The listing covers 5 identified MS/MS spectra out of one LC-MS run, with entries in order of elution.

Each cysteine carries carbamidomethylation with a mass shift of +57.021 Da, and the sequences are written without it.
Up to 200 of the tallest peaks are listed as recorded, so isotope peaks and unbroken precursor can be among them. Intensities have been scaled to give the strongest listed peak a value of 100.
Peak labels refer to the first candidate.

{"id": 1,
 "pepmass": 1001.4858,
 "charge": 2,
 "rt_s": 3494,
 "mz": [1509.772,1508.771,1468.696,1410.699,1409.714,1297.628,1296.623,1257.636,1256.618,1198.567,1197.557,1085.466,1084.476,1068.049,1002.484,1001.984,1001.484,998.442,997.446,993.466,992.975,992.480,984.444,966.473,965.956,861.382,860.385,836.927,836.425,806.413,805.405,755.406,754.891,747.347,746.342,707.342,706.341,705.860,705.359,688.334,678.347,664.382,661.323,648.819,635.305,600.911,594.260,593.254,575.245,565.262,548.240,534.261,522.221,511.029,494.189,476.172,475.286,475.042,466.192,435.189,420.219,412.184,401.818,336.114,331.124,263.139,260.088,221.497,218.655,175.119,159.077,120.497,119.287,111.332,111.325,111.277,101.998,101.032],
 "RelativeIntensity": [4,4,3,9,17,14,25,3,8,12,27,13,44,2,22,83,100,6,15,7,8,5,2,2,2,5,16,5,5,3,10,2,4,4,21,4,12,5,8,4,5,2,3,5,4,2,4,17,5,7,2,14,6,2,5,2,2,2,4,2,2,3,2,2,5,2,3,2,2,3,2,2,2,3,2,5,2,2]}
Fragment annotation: [(175.119, "y1"), (420.219, "y4"), (534.261, "y5"), (746.342, "y7"), (860.385, "y8"), (997.446, "y9"), (1084.476, "y10"), (1197.557, "y11"), (1296.623, "y12"), (648.819, "y12^2+"), (1409.714, "y13"), (705.359, "y13^2+"), (1508.771, "y14"), (754.891, "y14^2+"), (836.425, "y15^2+"), (965.956, "y18^2+"), (159.077, "b2"), (331.124, "b4"), (494.189, "b5"), (593.254, "b6"), (706.341, "b7"), (805.405, "b8"), (1256.618, "b12"), (1468.696, "b14"), (476.172, "b5-H2O"), (575.245, "b6-H2O"), (688.334, "b7-H2O"), (466.192, "a5"), (565.262, "a6"), (678.347, "a7"), (992.480, "p-H2O^2+"), (992.975, "p-NH3^2+"), (1001.484, "p^2+"), (260.088, "SGD internal"), (263.139, "YV internal"), (435.189, "GDYV internal"), (594.260, "b6 13C"), (705.860, "y13^2+ 13C"), (707.342, "b7 13C"), (747.347, "y7 13C"), (806.413, "b8 13C"), (836.927, "y15^2+ 13C"), (861.382, "y8 13C"), (998.442, "y9 13C"), (1001.984, "p^2+ 13C"), (1002.484, "p^2+ 13C2"), (1198.567, "y11 13C"), (1297.628, "y12 13C"), (1509.772, "y14 13C")]
Ranked matches:
1. ASGDYVIVISHNPDNGTSR (high, 99%)
PTMs: none
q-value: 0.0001
Order not shown by the fragments: G3-D4, P13-D14, G16-S18

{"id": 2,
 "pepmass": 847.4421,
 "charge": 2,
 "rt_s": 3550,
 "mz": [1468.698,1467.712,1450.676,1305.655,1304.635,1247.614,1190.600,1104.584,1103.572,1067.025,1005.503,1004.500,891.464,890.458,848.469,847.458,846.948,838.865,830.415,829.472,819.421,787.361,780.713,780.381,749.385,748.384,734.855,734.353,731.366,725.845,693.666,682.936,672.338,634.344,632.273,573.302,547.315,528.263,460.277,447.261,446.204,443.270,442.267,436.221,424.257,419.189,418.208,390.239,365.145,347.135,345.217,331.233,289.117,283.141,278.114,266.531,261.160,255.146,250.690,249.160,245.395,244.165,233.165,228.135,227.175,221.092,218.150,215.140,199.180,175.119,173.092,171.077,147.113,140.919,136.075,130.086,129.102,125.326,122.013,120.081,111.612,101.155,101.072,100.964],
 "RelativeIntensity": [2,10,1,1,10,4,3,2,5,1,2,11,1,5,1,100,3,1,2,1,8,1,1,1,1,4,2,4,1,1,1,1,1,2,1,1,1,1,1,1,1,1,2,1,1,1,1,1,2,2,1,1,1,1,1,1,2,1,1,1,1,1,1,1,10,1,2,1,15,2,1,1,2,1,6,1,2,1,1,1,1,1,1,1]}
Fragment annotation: [(147.113, "y1"), (218.150, "y2"), (331.233, "y3"), (460.277, "y4"), (634.344, "y6"), (748.384, "y7"), (819.421, "y8"), (890.458, "y9"), (1004.500, "y10"), (1103.572, "y11"), (1190.600, "y12"), (1247.614, "y13"), (1304.635, "y14"), (1467.712, "y15"), (734.353, "y15^2+"), (227.175, "b2"), (390.239, "b3"), (447.261, "b4"), (129.102, "y1-H2O"), (130.086, "y1-NH3"), (442.267, "y4-H2O"), (1450.676, "y15-NH3"), (725.845, "y15-NH3^2+"), (573.302, "b6-H2O"), (199.180, "a2"), (221.092, "YG internal"), (278.114, "YGG internal"), (289.117, "NSS internal"), (365.145, "YGGS internal"), (136.075, "Imm-Y"), (734.855, "y15^2+ 13C"), (749.385, "y7 13C"), (891.464, "y9 13C"), (1005.503, "y10 13C"), (1104.584, "y11 13C")]
Ranked matches:
1. IIYGGSVNAANSSELAK (high, 99%)
PTMs: none
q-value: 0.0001
Order not shown by the fragments: none

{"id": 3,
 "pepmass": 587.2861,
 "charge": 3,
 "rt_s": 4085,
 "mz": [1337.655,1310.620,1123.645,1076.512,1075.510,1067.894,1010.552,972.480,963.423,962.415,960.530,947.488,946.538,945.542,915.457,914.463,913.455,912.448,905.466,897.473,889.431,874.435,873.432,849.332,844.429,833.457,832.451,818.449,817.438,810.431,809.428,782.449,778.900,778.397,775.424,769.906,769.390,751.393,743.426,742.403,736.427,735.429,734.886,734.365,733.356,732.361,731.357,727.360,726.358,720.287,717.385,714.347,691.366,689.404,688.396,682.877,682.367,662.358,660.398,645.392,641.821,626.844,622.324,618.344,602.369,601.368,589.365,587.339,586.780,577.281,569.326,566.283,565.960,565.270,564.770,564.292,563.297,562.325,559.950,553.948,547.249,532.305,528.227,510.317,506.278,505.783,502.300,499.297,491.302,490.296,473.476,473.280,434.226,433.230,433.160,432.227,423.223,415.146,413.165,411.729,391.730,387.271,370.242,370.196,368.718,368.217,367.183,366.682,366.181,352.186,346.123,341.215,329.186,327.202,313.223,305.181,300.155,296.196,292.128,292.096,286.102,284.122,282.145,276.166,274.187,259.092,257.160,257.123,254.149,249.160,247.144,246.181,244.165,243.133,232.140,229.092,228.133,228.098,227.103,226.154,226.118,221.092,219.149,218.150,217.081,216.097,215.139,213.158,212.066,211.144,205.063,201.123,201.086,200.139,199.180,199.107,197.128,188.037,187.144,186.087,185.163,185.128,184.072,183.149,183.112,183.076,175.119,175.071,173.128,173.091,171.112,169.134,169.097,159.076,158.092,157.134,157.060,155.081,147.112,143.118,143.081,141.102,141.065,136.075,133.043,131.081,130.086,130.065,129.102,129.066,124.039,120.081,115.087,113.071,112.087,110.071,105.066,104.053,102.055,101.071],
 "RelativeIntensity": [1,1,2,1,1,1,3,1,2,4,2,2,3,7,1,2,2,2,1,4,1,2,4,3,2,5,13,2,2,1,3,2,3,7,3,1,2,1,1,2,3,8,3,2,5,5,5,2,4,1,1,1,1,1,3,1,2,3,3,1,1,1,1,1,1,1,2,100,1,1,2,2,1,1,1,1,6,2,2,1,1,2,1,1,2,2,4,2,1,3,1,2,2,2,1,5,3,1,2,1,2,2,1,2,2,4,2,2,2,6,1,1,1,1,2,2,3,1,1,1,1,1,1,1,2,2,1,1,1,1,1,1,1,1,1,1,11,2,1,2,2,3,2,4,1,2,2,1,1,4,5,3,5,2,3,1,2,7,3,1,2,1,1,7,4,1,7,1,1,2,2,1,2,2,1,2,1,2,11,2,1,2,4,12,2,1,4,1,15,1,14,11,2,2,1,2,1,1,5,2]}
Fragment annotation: [(147.112, "y1"), (246.181, "y2"), (532.305, "y5"), (645.392, "y6"), (782.449, "y7"), (391.730, "y7^2+"), (897.473, "y8"), (1010.552, "y9"), (505.783, "y9^2+"), (1123.645, "y10"), (562.325, "y10^2+"), (626.844, "y11^2+"), (691.366, "y12^2+"), (734.886, "y13^2+"), (778.397, "y14^2+"), (205.063, "b2"), (292.096, "b3"), (129.102, "y1-H2O"), (130.086, "y1-NH3"), (201.123, "y4-NH3^2+"), (682.367, "y12-H2O^2+"), (769.390, "y14-H2O^2+"), (141.065, "b2-CH4SO"), (228.098, "b3-CH4SO"), (102.055, "Imm-E"), (104.053, "Imm-M"), (110.071, "Imm-H"), (778.900, "y14^2+ 13C")]
Ranked matches:
1. GM[+15.9949]SSEEIIDHINTAVK (fairly high, 85%)
2. other (very low, 15%)
PTMs: oxidation on M2
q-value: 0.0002
Order not shown by the fragments: G1-M2, N12-A14
Probably mixed in: AGVLGDAVTITR (2+), giving b2 129.066, y1 175.119, b3 228.133, y2 276.166, b4 341.215, y4 490.296, y5 589.365, y6 660.398, y7 775.424, y8 832.451

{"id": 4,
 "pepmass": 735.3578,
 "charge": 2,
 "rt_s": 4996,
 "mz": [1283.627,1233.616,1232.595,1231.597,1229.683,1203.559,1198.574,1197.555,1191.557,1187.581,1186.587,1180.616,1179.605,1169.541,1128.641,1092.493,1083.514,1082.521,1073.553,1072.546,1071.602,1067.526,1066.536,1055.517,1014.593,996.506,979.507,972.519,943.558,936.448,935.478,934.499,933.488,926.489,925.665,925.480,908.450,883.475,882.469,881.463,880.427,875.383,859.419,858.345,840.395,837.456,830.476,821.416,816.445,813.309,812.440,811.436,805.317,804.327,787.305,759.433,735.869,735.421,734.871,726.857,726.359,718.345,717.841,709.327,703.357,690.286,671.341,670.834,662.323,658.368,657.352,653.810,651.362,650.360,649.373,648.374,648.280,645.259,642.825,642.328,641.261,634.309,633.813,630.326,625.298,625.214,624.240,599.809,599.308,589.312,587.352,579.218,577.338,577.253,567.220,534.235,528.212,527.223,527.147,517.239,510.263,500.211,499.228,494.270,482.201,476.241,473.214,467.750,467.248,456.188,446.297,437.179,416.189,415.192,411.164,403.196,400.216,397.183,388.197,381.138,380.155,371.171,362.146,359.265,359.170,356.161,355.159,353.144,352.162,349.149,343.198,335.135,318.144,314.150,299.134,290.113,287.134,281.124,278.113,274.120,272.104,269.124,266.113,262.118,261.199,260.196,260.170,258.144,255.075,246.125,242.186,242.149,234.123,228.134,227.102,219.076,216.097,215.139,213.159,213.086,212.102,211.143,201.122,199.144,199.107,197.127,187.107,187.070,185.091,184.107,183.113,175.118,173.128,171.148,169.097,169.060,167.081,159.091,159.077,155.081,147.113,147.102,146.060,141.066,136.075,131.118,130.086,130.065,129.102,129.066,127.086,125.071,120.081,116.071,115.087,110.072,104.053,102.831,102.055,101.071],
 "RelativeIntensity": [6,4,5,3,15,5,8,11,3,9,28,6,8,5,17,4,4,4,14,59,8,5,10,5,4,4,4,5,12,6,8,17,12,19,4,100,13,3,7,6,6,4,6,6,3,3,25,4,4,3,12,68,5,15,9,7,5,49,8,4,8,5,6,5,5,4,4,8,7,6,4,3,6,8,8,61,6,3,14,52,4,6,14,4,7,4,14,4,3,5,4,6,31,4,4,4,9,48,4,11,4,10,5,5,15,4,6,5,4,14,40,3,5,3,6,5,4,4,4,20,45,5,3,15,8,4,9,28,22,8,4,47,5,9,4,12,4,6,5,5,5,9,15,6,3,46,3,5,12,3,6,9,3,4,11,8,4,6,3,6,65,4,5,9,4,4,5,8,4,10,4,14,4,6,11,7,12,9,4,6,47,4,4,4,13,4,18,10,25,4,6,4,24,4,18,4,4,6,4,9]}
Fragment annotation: [(147.113, "y1"), (260.196, "y2"), (359.265, "y3"), (446.297, "y4"), (577.338, "y5"), (648.374, "y6"), (811.436, "y7"), (925.480, "y8"), (1072.546, "y9"), (1186.587, "y10"), (642.328, "y11^2+"), (670.834, "y12^2+"), (187.070, "b2"), (129.102, "y1-H2O"), (130.086, "y1-NH3"), (242.186, "y2-H2O"), (908.450, "y8-NH3"), (1055.517, "y9-NH3"), (633.813, "y11-NH3^2+"), (662.323, "y12-NH3^2+"), (169.060, "b2-H2O"), (266.113, "b3-H2O"), (380.155, "b4-H2O"), (381.138, "b4-NH3"), (527.223, "b5-H2O"), (528.212, "b5-NH3"), (641.261, "b6-H2O"), (804.327, "b7-H2O"), (805.317, "b7-NH3"), (102.055, "a1"), (159.077, "a2"), (726.359, "p-H2O^2+"), (127.086, "GP-CO internal"), (155.081, "GP internal"), (169.097, "SV-H2O internal"), (184.107, "PN-CO internal"), (187.107, "SV internal"), (212.102, "PN internal"), (213.159, "VL internal"), (234.123, "NF-CO internal"), (262.118, "NF internal"), (269.124, "GPN internal"), (278.113, "NY internal"), (349.149, "NYA internal"), (359.170, "PNF internal"), (416.189, "GPNF internal"), (473.214, "PNFN internal"), (104.053, "Imm-M"), (120.081, "Imm-F"), (136.075, "Imm-Y"), (261.199, "y2 13C"), (634.309, "y11-NH3^2+ 13C"), (642.825, "y11^2+ 13C"), (649.373, "y6 13C"), (671.341, "y12^2+ 13C"), (726.857, "p-H2O^2+ 13C"), (812.440, "y7 13C"), (926.489, "y8 13C"), (1073.553, "y9 13C"), (1187.581, "y10 13C")]
Ranked matches:
1. EGPNFNYAMSVLK (high, 99%)
PTMs: none
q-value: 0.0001
Order not shown by the fragments: none

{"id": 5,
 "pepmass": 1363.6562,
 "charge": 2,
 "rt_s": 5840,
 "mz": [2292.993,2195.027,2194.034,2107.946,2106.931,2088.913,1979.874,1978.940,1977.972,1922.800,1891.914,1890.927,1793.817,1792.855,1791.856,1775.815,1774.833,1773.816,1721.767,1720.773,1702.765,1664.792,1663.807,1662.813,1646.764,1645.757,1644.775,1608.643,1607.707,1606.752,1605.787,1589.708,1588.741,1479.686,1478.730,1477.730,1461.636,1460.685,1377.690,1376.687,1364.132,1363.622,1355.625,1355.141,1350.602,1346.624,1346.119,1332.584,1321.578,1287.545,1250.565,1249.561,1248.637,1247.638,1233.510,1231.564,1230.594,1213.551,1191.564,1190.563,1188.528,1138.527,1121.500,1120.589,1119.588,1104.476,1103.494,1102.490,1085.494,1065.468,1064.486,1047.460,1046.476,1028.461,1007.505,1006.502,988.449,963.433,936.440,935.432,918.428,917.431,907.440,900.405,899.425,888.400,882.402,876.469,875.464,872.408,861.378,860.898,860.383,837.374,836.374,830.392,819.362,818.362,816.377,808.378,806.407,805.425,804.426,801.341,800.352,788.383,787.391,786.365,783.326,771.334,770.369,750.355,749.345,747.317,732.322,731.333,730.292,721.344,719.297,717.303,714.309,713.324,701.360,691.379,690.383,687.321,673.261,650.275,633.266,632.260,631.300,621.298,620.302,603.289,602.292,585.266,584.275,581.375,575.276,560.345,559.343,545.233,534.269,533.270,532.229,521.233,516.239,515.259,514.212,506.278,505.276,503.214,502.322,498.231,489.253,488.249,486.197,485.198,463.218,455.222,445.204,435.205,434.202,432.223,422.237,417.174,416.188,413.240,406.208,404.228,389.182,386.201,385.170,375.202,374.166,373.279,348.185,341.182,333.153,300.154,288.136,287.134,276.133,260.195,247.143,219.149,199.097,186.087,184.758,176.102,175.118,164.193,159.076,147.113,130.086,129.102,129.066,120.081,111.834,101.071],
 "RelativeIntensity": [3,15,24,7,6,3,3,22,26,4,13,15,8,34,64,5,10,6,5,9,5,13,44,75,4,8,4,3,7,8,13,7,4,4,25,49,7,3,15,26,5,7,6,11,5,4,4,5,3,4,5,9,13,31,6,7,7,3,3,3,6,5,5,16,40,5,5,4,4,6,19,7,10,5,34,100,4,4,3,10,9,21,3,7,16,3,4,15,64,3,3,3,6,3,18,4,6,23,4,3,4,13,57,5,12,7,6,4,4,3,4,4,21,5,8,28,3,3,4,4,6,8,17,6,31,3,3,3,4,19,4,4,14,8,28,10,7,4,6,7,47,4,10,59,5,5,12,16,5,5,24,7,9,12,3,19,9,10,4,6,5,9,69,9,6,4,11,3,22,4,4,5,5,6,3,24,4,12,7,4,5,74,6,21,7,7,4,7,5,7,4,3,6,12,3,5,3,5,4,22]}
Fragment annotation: [(147.113, "y1"), (260.195, "y2"), (373.279, "y3"), (502.322, "y4"), (559.343, "y5"), (690.383, "y6"), (804.426, "y7"), (875.464, "y8"), (1006.502, "y9"), (1119.588, "y10"), (1247.638, "y11"), (1376.687, "y12"), (1477.730, "y13"), (1605.787, "y14"), (1662.813, "y15"), (1791.856, "y16"), (1890.927, "y17"), (1977.972, "y18"), (2194.034, "y20"), (159.076, "b2"), (287.134, "b3"), (434.202, "b4"), (533.270, "b5"), (620.302, "b6"), (749.345, "b7"), (836.374, "b8"), (935.432, "b9"), (1064.486, "b10"), (1121.500, "b11"), (1249.561, "b12"), (1350.602, "b13"), (1607.707, "b15"), (129.102, "y1-H2O"), (130.086, "y1-NH3"), (787.391, "y7-NH3"), (1774.833, "y16-NH3"), (1138.527, "y21-NH3^2+"), (416.188, "b4-H2O"), (417.174, "b4-NH3"), (515.259, "b5-H2O"), (516.239, "b5-NH3"), (602.292, "b6-H2O"), (731.333, "b7-H2O"), (732.322, "b7-NH3"), (818.362, "b8-H2O"), (917.431, "b9-H2O"), (1046.476, "b10-H2O"), (1047.460, "b10-NH3"), (1103.494, "b11-H2O"), (1104.476, "b11-NH3"), (1231.564, "b12-H2O"), (1461.636, "b14-H2O"), (1589.708, "b15-H2O"), (406.208, "a4"), (505.276, "a5"), (721.344, "a7"), (808.378, "a8"), (1355.141, "p-NH3^2+"), (186.087, "GQ internal"), (219.149, "FV-CO internal"), (247.143, "FV internal"), (276.133, "QF internal"), (300.154, "GEI internal"), (333.153, "GQF internal"), (375.202, "QFV internal"), (413.240, "GEIL internal"), (432.223, "GQFV internal"), (463.218, "FVSE internal"), (101.071, "Imm-Q"), (120.081, "Imm-F"), (288.136, "b3 13C"), (435.205, "b4 13C"), (506.278, "a5 13C"), (534.269, "b5 13C"), (560.345, "y5 13C"), (750.355, "b7 13C"), (805.425, "y7 13C"), (819.362, "b8-H2O 13C"), (837.374, "b8 13C"), (876.469, "y8 13C"), (918.428, "b9-H2O 13C"), (936.440, "b9 13C"), (1007.505, "y9 13C"), (1120.589, "y10 13C"), (1248.637, "y11 13C"), (1250.565, "b12 13C"), (1377.690, "y12 13C"), (1478.730, "y13 13C"), (1663.807, "y15 13C"), (1792.855, "y16 13C"), (2195.027, "y20 13C")]
Ranked matches:
1. TGQFVSESVEGQTEQIMANMGEILK (high, 99%)
PTMs: none
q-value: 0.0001
Order not shown by the fragments: T1-G2

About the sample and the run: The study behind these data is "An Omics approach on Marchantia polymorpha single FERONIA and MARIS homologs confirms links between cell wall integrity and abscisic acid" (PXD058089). Organism(s): Marchantia polymorpha. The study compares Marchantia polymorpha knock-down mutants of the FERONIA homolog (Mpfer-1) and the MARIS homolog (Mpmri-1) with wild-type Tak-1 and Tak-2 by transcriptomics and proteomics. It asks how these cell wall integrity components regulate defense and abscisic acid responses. Conditions of this sample: run type: fraction series; material: thallus with rhizoids; pooled conditions: Tak-1, Tak-2, Mpfer-1, Mpmri-1; extract: strong cation exchange fractionation; fraction: SCX fraction 7. The proteins underwent trypsin digestion. MS/MS on Q Exactive Plus, fragmentation by HCD.